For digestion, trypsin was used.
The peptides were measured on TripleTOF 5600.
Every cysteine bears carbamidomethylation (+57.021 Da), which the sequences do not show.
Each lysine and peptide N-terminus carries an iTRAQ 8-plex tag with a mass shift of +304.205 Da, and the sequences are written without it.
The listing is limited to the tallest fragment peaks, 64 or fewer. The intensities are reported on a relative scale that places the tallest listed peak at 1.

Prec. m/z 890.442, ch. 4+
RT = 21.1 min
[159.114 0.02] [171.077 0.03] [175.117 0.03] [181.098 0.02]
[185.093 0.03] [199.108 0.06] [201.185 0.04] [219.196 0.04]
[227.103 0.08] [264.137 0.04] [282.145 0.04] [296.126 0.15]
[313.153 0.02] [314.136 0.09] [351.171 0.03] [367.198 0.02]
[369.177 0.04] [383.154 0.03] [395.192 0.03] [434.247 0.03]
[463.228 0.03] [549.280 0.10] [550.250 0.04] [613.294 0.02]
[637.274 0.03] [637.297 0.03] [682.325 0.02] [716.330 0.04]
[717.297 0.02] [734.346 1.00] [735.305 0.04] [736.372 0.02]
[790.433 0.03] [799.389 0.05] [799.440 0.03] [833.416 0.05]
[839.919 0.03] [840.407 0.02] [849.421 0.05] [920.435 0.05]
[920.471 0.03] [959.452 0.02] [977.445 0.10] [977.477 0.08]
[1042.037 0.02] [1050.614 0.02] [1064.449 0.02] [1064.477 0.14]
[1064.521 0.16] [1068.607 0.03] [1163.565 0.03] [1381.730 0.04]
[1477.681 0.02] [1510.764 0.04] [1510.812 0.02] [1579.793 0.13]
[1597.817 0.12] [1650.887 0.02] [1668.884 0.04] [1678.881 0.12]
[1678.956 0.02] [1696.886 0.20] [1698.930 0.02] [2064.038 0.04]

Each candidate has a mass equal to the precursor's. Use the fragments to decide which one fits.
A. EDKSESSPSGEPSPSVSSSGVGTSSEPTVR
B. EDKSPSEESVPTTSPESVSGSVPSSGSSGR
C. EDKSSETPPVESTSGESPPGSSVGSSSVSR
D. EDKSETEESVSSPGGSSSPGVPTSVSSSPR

Pick B, EDKSPSEESVPTTSPESVSGSVPSSGSSGR. b and y ions matched to peaks: 4 for A, 18 for B, 7 for C and 5 for D.

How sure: secure, 99%
Fragment assignments: {"y1": 175.117, "internal PT-18": 181.098, "internal SP": 185.093, "internal PT": 199.108, "internal PE": 227.103, "internal PSE-18": 296.126, "internal PSE": 314.136, "b1": 434.247, "y5": 463.228, "b2": 549.280, "y6": 550.250, "y7": 637.297, "y8-18": 716.330, "y8": 734.346, "y9": 833.416, "y10": 920.435, "y11-18": 959.452, "y11": 977.477, "b14^2": 1042.037, "b4-18": 1050.614, "y12": 1064.477, "b4": 1068.607, "y13": 1163.565, "b7": 1381.730, "b8": 1510.764, "b9-18": 1579.793, "b9": 1597.817, "a10": 1668.884, "b10-18": 1678.881, "b10": 1696.886}